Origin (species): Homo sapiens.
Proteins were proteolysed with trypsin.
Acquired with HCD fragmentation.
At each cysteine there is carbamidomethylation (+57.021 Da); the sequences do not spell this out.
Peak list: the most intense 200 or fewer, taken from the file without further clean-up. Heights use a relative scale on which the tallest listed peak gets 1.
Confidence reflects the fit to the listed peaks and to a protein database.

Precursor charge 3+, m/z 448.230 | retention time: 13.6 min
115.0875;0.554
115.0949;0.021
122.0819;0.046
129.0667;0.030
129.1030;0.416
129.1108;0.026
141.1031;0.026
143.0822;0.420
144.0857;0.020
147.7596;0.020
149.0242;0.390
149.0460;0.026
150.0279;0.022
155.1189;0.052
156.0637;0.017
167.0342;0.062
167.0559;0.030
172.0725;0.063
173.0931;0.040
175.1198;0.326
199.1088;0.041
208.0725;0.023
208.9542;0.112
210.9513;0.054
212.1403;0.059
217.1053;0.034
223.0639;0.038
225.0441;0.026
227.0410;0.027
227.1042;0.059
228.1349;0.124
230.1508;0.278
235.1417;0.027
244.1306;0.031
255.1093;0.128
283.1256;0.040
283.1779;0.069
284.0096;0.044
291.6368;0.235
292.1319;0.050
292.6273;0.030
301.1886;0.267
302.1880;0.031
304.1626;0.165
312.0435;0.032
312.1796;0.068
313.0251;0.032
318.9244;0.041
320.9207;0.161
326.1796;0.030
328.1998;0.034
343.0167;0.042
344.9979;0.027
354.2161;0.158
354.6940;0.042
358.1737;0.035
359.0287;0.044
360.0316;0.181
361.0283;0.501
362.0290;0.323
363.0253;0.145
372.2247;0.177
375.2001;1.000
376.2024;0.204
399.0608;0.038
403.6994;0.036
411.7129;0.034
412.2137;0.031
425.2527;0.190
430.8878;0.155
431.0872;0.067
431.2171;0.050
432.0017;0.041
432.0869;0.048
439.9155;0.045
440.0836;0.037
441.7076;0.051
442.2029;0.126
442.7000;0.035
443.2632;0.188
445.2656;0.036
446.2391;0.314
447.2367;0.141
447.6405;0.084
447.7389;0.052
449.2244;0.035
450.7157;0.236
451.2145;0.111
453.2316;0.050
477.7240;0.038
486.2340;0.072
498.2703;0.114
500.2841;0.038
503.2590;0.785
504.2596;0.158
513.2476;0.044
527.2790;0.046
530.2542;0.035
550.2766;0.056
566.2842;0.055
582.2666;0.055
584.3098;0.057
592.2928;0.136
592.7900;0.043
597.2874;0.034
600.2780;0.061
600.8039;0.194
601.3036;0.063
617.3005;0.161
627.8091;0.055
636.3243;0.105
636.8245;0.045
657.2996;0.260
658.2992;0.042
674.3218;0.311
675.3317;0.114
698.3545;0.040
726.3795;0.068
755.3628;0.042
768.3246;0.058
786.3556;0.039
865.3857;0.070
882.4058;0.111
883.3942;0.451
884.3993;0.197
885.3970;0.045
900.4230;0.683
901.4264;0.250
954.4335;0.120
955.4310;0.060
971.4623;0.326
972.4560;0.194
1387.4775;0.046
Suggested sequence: AATKAPEGNGAAER
How sure: 99%
Molecular formula: C54H91N19O21
Intensity explained: 64%
Bonds covered: 12 of 13
Measured neutral mass: 1341.668 Da
Order taken from the database: P6-E7
Matched peaks:
a2: 115.0875
int(GA): 129.0667
b2: 143.0822
b2+i: 144.0857
int(GN): 172.0725
int(AT): 173.0931
y1: 175.1198
int(PE-28): 199.1088
int(TK-18): 212.1403
int(PE): 227.1042
int(TK): 230.1508
b3: 244.1306
int(ATK-18): 283.1779
int(ATK): 301.1886
y2: 304.1626
b7-18^2: 326.1796
b4-18: 354.2161
b8-18^2: 354.6940
y3-17: 358.1737
b4: 372.2247
y3: 375.2001
y3+i: 376.2024
b9-18^2: 411.7129
b9-18^2+i: 412.2137
b5-18: 425.2527
y9-18^2: 441.7076
y9-17^2: 442.2029
y9-17^2+i: 442.7000
b5: 443.2632
y4: 446.2391
y9^2: 450.7157
y9^2+i: 451.2145
y10-17^2: 477.7240
y10^2: 486.2340
y5: 503.2590
y5+i: 504.2596
y11^2: 550.2766
y12-17^2: 592.2928
y12-17^2+i: 592.7900
y6-17: 600.2780
y12^2: 600.8039
y12^2+i: 601.3036
y6: 617.3005
y13-17^2: 627.8091
y13^2: 636.3243
y13^2+i: 636.8245
y7-17: 657.2996
y7-17+i: 658.2992
y7: 674.3218
b8: 726.3795
y9-18: 882.4058
y9-17: 883.3942
y9-17+i: 884.3993
y9-17+2i: 885.3970
y9: 900.4230
y9+i: 901.4264
y10-17: 954.4335
y10-17+i: 955.4310
y10: 971.4623